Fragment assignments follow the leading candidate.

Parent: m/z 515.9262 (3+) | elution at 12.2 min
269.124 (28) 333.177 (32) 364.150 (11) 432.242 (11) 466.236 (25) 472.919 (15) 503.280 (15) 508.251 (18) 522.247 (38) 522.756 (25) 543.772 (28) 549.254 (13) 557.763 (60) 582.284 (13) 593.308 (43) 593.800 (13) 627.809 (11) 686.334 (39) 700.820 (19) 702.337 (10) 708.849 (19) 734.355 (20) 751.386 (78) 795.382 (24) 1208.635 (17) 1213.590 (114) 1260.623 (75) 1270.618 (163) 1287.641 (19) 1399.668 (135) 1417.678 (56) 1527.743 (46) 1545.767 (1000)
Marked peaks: 333.177 is y3; 432.242 is y4; 503.280 is y5; 795.382 is y7; 582.284 is y10^2; 1260.623 is y11; 751.386 is b6; 522.247 is b8^2; 557.763 is b9^2; 1213.590 is b10; 1270.618 is b11; 1399.668 is b12; 269.124 is b2-17; 734.355 is b6-17; 549.254 is b9-17^2; 1545.767 is precursor; 364.150 is internal YEA; 466.236 is internal PRPD
Candidate: ERPRPDYEAVGQ[Deamidated]K
Conf.: 98%
Modifications: deamidation on Q12 | Molecular formula: C66H104N20O23 | Error: -1.0 ppm | Share of listed intensity explained: 83% | From protein: Beta-barrel porin type 2 (CCNA_00162, A0A0H3C3X1) | Order taken from the database: E1-R2, R4-D6, Y7-E8

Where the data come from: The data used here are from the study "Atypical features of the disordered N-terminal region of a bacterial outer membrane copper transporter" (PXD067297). The origin of the sample is Caulobacter vibrioides NA1000. The sample: strain: NA1000; medium: PYE. The digesting enzyme was trypsin. Recorded on timsTOF Pro.